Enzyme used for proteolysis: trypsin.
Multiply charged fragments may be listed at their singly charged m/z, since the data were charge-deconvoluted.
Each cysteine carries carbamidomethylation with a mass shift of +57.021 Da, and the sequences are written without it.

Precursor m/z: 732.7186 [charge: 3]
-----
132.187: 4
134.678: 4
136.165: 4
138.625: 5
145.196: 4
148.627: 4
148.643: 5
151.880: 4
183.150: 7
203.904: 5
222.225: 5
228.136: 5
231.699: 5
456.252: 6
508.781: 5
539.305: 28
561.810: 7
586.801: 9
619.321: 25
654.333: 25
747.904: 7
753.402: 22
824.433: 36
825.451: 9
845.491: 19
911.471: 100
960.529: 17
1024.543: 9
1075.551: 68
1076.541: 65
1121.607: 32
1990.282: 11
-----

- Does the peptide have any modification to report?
  None to report.

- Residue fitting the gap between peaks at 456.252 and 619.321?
  Between the peaks lies a gap of 163.069, matching tyrosine (Y), for which the residue mass is 163.063.

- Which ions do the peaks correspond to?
  539.305: y5, 654.333: y6 +D, 753.402: y7 +V, 824.433: y8 +A, 911.471: y9 +S, 1121.607: y11 +PL, 456.252: b4, 619.321: b5 +Y, 845.491: b7 +LL, 1075.551: b9 +DD, 586.801: b10^2 +P

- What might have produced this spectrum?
  RADIYLLDDPLSAVDAHVGR (prob. 0.99)

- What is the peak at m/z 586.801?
  The peak at m/z 586.801 is b10^2: the first 10 residues (RADIYLLDDP), charge 2+.

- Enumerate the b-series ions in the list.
  b4, b5, b7, b9 and b10.

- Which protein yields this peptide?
  Probable multidrug resistance-associated protein lethal(2)03659 isoform X1 (LOC118263137, A0A9R0EFW1, Spodoptera frugiperda), residues 659 to 678 (not unique: other genes encoding it, 2).